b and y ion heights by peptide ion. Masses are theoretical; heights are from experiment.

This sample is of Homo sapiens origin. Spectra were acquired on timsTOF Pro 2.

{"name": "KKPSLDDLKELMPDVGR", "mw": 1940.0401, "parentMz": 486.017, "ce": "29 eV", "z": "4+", "mass": [257.1972, 331.2088, 441.2820, 446.2358, 513.3031, 543.2885, 634.3665, 669.3930, 897.5040, 916.4557], "int": [97, 95, 90, 100, 65, 68, 85, 17, 17, 42], "label": ["b2", "y3", "b4", "y4", "b9 2+", "y5", "b11 2+", "b6", "b8", "y8"]}

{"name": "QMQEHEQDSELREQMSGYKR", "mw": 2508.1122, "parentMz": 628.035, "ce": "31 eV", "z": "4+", "mass": [392.1581, 523.2987, 610.3307, 634.3324, 698.8537, 741.3712, 742.3698, 799.8832, 928.4338], "int": [32, 34, 85, 100, 75, 52, 53, 30, 16], "label": ["b6 2+", "y4", "y5", "y10 2+", "y11 2+", "y6", "y12 2+", "y13 2+", "y15 2+"]}

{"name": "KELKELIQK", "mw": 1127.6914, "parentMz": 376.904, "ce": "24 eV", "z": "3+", "mass": [371.2289, 388.2554, 499.3239, 628.3665, 630.3821, 741.4505, 854.5346], "int": [67, 60, 21, 50, 100, 23, 44], "label": ["b3", "y3", "b4", "b5", "y5", "b6", "b7"]}

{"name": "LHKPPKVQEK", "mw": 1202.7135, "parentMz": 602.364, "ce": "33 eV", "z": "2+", "mass": [251.1503, 276.1554, 379.2452, 404.2140, 503.2824, 631.3774, 728.4301, 825.4829, 928.5727, 953.5778, 1057.6152], "int": [48, 20, 8, 21, 15, 16, 12, 100, 6, 35, 3], "label": ["b2", "y2", "b3", "y3", "y4", "y5", "y6", "y7", "b8", "y8", "b9"]}

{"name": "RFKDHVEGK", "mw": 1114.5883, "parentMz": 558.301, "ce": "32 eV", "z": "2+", "mass": [432.2453, 547.2987, 569.3042, 684.3576, 783.4260], "int": [45, 84, 100, 96, 86], "label": ["y4", "b4", "y5", "b5", "b6"]}

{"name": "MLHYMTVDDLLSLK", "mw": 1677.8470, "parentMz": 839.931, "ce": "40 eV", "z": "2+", "mass": [245.1318, 260.1969, 347.2289, 382.1907, 460.3130, 545.2541, 573.3970, 676.2946, 688.4240, 803.4509, 902.5193, 1003.5670, 1106.4645, 1134.6075, 1219.5486, 1297.6708, 1332.6327, 1434.7297], "int": [9, 24, 15, 82, 36, 100, 7, 26, 7, 16, 23, 27, 29, 20, 7, 37, 6, 13], "label": ["b2", "y2", "y3", "b3", "y4", "b4", "y5", "b5", "y6", "y7", "y8", "y9", "b9", "y10", "b10", "y11", "b11", "y12"]}

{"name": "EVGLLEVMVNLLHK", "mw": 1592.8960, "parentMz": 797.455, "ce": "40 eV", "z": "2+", "mass": [286.1397, 399.2238, 510.3398, 624.3828, 641.3505, 723.4512, 740.4189, 854.4917, 953.5601, 1082.6027, 1195.6868, 1365.7922], "int": [69, 35, 26, 15, 98, 66, 25, 49, 41, 100, 39, 32], "label": ["b3", "b4", "y4", "y5", "b6", "y6", "b7", "y7", "y8", "y9", "y10", "y12"]}

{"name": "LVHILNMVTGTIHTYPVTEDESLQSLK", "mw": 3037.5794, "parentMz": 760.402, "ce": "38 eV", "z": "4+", "mass": [345.7185, 347.2289, 350.2187, 402.7267, 411.2387, 463.3027, 475.2875, 511.2968, 575.2853, 576.3868, 588.3715, 590.3314, 673.3459, 675.4036, 690.4297, 715.4028, 765.9267, 804.4462, 821.4702, 847.4584, 895.9847, 919.4731, 920.5386, 930.4729, 945.5189, 980.9968, 1009.5075, 1021.5863, 1048.5157, 1060.0314, 1109.5656, 1149.5634, 1292.7395, 1345.6846, 1346.6862, 1693.9094], "int": [11, 80, 95, 100, 65, 64, 81, 40, 11, 11, 44, 73, 43, 48, 31, 12, 56, 48, 83, 11, 45, 82, 44, 83, 39, 81, 38, 12, 55, 39, 26, 73, 21, 29, 47, 13], "label": ["b6 2+", "y3", "b3", "y7 2+", "b7 2+", "b4", "y4", "b9 2+", "y10 2+", "b5", "y5", "b11 2+", "y12 2+", "y6", "b6", "b13 2+", "b14 2+", "y7", "b7", "b15 2+", "b16 2+", "y8", "b8", "y16 2+", "b17 2+", "y17 2+", "y18 2+", "b9", "y9", "y19 2+", "y20 2+", "y10", "b12", "y12", "b24 2+", "b15"]}

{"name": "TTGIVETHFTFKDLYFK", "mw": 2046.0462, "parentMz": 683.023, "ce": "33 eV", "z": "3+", "mass": [294.1812, 457.2445, 570.3286, 604.8212, 673.3506, 685.3555, 723.8745, 788.3958, 813.4505, 837.9299, 877.4434, 894.4720, 922.9827, 973.5065, 986.4942, 1061.5667, 1208.6350, 1234.6102, 1345.6940, 1446.7416, 1575.7842], "int": [37, 28, 21, 81, 33, 100, 38, 19, 25, 52, 10, 24, 81, 35, 10, 45, 42, 22, 10, 80, 24], "label": ["y2", "y3", "y4", "y9 2+", "y10 2+", "y5", "y11 2+", "y12 2+", "y6", "y13 2+", "b15 2+", "y14 2+", "y15 2+", "y16 2+", "b9", "y8", "y9", "b11", "y10", "y11", "y12"]}

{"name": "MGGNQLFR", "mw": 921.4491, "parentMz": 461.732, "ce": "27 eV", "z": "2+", "mass": [322.1874, 435.2714, 488.1922, 563.3300, 677.3729, 734.3944, 791.4159], "int": [12, 12, 38, 20, 6, 41, 100], "label": ["y2", "y3", "b5", "y4", "y5", "y6", "y7"]}

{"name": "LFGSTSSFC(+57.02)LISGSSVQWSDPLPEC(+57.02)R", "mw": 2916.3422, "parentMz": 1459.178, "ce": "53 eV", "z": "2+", "mass": [405.2133, 561.2449, 771.3818, 886.4088, 1100.5081, 1159.5200, 1213.5922, 1287.5786, 1300.6241, 1386.6471, 1473.6791], "int": [100, 83, 22, 40, 43, 63, 10, 26, 11, 29, 11], "label": ["b4", "y4", "y6", "y7", "b10", "y9", "b11", "y10", "b12", "y11", "y12"]}